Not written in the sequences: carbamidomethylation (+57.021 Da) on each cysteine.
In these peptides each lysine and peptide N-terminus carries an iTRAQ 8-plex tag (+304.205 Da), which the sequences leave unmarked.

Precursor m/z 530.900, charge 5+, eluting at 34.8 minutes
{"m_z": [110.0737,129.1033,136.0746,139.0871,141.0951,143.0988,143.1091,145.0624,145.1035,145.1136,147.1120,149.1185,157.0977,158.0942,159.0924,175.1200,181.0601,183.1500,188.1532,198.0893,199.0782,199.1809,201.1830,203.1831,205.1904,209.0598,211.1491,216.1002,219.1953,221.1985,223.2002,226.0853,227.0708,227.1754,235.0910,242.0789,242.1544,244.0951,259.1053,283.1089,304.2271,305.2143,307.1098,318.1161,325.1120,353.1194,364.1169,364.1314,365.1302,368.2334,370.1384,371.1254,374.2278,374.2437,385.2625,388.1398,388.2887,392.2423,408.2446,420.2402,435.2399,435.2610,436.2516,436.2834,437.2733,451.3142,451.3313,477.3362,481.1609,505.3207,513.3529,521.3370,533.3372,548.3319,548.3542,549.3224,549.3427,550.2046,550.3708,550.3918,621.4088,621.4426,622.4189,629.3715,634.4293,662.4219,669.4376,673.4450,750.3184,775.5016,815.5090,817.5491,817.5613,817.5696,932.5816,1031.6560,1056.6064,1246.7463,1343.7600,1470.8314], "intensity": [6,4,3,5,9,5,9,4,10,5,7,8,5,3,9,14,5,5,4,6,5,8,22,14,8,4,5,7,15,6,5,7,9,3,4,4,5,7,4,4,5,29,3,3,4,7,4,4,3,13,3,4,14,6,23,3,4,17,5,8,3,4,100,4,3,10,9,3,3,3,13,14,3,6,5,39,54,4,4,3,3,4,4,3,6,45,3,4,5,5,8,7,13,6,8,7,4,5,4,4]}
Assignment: MILIQDGSQNTNVDKPLR [99%]
Formula: C100[13C]14H196N32[15N]2O35S
Cleavages seen: 10 of 17
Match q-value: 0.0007
Taxon: Felis catus
Neutral mass: 2649.464 Da
Order not fixed by the main ion series: Q5-N10, T11-N12, P16-L17
Peak labels: 158.0942: y1-NH3; 175.1200: y1; 305.2143: whole tag; 368.2334: y3-NH3; 385.2625: y3; 436.2516: b1; 521.3370: a2; 549.3427: b2; 634.4293: a3; 662.4219: b3; 775.5016: b4; 817.5613: y4; 932.5816: y5; 1031.6560: y6; 1246.7463: y8; 1343.7600: y9-NH3; 1470.8314: y10-H2O

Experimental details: This sample is of Felis catus origin. Experimental condition: time: 7 days post-infection. The protease used was trypsin. Note that the instrument was TripleTOF 5600.